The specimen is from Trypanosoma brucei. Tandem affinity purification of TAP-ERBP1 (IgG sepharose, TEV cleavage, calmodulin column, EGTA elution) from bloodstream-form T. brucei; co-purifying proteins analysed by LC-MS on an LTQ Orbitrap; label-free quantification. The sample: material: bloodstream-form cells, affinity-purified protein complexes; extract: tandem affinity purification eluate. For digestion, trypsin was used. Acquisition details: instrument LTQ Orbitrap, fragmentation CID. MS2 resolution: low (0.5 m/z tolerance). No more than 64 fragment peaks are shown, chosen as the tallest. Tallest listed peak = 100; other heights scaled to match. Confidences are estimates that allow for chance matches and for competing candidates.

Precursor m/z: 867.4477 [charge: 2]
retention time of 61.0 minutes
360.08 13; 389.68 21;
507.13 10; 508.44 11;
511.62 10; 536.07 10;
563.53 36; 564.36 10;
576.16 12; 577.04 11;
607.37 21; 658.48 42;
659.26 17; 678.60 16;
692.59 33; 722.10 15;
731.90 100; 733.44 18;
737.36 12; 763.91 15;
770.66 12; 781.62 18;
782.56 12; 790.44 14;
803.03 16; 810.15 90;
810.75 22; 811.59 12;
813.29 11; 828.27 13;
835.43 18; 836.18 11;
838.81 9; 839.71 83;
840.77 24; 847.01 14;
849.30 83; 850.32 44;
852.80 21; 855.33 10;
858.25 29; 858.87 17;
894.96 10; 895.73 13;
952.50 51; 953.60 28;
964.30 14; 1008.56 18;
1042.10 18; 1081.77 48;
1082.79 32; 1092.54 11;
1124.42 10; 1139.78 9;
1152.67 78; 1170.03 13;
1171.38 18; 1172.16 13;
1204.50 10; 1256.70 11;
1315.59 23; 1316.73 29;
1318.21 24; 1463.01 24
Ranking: {"DGVFYAELFEFLKR": 0.99}
Modified residues: none | Elemental formula: C84H120N18O22 | Calculated monoisotopic mass: 1732.8825 Da | Precursor error: -0.9 ppm | Bonds covered: 10 of 13 | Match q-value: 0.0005 | Neutral mass: 1732.881 Da | Residues the ladder does not order: F11-R14
Peak identities: 563.53: y4; 658.48: y10++; 692.59: y5; 731.90: y11++; 781.62: y12++; 810.15: y13++; 839.71: y6; 840.77: y6 M+1; 952.50: y7; 953.60: y7 M+1; 1081.77: y8; 1082.79: y8 M+1; 1152.67: y9; 1315.59: y10; 1463.01: y11